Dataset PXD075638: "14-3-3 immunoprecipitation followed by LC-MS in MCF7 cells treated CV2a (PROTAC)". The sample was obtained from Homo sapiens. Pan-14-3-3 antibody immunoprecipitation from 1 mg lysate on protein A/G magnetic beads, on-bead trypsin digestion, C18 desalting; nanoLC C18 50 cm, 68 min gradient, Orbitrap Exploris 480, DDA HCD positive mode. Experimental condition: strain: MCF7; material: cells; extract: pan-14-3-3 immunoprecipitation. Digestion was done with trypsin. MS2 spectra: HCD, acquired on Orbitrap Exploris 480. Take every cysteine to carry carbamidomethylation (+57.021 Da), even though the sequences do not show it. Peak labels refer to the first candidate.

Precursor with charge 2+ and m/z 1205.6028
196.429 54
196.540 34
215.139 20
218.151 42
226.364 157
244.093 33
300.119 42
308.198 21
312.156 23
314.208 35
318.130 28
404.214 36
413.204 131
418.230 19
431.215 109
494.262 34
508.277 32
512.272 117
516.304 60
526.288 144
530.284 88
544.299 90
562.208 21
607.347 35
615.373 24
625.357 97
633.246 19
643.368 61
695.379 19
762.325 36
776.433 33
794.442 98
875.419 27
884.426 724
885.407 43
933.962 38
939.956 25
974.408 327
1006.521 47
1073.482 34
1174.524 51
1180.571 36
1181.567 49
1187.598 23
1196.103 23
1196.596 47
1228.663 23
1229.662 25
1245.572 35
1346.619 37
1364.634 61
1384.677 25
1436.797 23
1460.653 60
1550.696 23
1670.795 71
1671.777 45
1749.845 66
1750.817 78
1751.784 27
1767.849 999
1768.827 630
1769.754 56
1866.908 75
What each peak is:
  218.15 y2 +AK
  404.21 y4 +GE
  762.33 y7 +NED
  974.41 y9 +PD
  1073.48 y10 +V
  1174.52 y11 +T
  1245.57 y12 +A
  1346.62 y13 +T
  1460.65 y14 +N
  1670.80 y16 +PI
  1767.85 y17 +P
  884.43 y17(2+)
  1866.91 y18 +V
  933.96 y18(2+)
  431.22 b4
  544.30 b5 +I
  643.37 b6 +V
  1436.80 b14
  1749.85 y17-H2O
  1750.82 y17-NH3
  875.42 y17-H2O(2+)
  312.16 b3-H2O
  413.20 b4-H2O
  526.29 b5-H2O
  625.36 b6-H2O
  516.30 a5
  615.37 a6
  1196.60 precursor-H2O(2+)
  215.14 internal TI
  244.09 internal NE
  300.12 internal SET-H2O
  308.20 internal PPI
  314.21 internal TIV
  318.13 internal SET
First choice: LSETIVPPINTATVPDNEDGEAK
Probability: 99%
Modified residues: none; Matched intensity: 66%; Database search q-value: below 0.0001; Protein's organism: Homo sapiens; Measured neutral mass: 2409.191 Da